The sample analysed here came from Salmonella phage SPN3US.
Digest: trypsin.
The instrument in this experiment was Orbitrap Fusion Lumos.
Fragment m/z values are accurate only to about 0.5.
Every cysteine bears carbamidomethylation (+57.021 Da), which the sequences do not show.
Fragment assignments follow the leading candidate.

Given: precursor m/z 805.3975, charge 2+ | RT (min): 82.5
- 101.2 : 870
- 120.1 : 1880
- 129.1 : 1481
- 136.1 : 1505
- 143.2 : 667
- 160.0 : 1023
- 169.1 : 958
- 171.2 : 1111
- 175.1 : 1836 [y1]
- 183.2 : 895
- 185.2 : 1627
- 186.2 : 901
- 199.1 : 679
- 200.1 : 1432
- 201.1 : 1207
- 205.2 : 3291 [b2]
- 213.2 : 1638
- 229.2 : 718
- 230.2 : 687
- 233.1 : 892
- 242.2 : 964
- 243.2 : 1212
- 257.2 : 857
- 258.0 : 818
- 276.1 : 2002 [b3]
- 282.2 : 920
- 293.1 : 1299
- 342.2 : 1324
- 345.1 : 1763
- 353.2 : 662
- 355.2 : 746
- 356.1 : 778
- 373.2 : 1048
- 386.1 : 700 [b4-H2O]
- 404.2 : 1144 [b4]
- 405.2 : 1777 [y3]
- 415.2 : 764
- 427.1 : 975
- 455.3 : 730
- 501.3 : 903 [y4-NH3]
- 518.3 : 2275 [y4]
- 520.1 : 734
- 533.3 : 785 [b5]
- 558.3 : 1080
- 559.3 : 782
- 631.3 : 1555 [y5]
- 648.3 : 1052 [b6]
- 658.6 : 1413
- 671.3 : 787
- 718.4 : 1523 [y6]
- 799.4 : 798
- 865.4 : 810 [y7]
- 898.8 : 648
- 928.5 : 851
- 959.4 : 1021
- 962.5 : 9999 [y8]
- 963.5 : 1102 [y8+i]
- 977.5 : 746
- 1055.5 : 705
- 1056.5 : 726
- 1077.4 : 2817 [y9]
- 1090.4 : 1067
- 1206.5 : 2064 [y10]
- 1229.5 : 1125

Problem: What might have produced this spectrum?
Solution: FGAQEDPFSILTER, probability 99%

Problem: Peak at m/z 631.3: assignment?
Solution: The ion observed at m/z 631.3 is y5. It represents the last 5 residues (ILTER), charge 1+.

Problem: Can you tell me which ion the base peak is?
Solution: Ion y8 is the peak at m/z 962.5: the last 8 residues (PFSILTER), charge 1+.

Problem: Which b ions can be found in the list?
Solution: b2, b3, b4, b5 and b6.